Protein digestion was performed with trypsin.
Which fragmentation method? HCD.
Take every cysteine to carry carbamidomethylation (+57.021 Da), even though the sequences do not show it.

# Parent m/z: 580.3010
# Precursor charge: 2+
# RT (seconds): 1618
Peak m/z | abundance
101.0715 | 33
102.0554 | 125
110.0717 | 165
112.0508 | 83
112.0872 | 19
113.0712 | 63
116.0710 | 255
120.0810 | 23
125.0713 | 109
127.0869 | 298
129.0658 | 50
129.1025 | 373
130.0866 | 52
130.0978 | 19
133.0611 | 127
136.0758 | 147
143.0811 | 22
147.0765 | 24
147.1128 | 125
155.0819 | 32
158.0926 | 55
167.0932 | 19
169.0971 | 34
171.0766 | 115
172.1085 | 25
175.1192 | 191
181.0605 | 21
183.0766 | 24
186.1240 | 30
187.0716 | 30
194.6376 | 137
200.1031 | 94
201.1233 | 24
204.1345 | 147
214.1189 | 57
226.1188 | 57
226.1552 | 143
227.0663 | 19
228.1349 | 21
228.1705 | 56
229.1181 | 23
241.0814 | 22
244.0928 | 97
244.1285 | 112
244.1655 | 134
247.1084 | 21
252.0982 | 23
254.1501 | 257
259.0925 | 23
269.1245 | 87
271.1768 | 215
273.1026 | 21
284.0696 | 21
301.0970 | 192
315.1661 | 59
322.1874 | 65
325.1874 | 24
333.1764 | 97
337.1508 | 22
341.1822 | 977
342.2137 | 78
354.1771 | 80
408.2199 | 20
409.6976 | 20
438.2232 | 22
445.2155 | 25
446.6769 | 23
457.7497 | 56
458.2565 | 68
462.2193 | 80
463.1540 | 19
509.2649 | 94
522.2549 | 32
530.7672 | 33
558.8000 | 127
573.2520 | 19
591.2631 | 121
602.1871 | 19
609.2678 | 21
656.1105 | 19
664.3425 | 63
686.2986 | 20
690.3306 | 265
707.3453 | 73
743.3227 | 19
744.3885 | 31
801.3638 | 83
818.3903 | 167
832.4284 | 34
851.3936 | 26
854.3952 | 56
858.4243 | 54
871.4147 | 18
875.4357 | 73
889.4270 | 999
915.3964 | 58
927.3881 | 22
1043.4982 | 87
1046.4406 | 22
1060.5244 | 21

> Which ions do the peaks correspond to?
147.1128 y1 +K, 204.1345 y2 +G, 333.1764 y3 +E, 462.2193 y4 +E, 591.2631 y5 +E, 690.3306 y6 +V, 818.3903 y7 +Q, 409.6976 y7 2+, 889.4270 y8 +A, 445.2155 y8 2+, 509.2649 y9 2+ +K, 143.0811 b1 +(carb)-V, 271.1768 b2 +K, 342.2137 b3 +A, 129.1025 y1-H2O, 130.0866 y1-NH3, 186.1240 y2-H2O, 315.1661 y3-H2O, 573.2520 y5-H2O, 801.3638 y7-NH3, 871.4147 y8-H2O, 254.1501 b2-NH3, 325.1874 b3-NH3, 341.1822 b6-NH3 2+, 172.1085 int. AQ-CO, 187.0716 int. EG, 200.1031 int. AQ, 201.1233 int. VE-CO, 228.1349 int. QV, 229.1181 int. VE, 241.0814 int. EE-H2O, 259.0925 int. EE, 101.0715 imm Q, 102.0554 imm E

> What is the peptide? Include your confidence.
(carb)-VKAQVEEEGK (confidence 0.95)